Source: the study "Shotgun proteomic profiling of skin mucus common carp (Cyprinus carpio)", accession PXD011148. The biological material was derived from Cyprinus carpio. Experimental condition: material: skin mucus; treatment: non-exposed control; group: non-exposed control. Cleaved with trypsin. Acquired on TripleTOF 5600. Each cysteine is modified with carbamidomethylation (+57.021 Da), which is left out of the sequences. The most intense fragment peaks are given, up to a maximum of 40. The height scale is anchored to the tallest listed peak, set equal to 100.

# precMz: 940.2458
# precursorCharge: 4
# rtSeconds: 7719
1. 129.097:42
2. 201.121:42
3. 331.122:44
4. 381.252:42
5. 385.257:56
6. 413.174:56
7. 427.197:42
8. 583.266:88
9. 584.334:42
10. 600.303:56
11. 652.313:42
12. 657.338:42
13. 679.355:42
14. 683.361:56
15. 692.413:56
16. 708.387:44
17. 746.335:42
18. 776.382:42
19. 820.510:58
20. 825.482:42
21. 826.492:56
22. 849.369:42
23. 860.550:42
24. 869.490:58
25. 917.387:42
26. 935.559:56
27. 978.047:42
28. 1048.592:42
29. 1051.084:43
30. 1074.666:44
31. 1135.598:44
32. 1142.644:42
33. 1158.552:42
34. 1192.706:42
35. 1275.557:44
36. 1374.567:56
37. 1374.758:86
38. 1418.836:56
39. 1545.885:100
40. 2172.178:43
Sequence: SQDDEIGDGTTGVVVLAGALLEQAEQLLDKGIHPIR - fairly confident, 90%
PTMs: none | Elemental formula: C162H269N45O57 | Error: +0.2 ppm | Intensity explained: 27% | Cleavages seen: 10 of 35 | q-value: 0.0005
Assigned peaks:
- b3, 331.122
- y3, 385.257
- y6, 692.413
- y7, 820.510
- y8, 935.559
- y17-H2O++, 978.047
- y19++, 1051.084
- y22++, 1192.706
- b13, 1275.557
- y12, 1418.836
- y20, 2172.178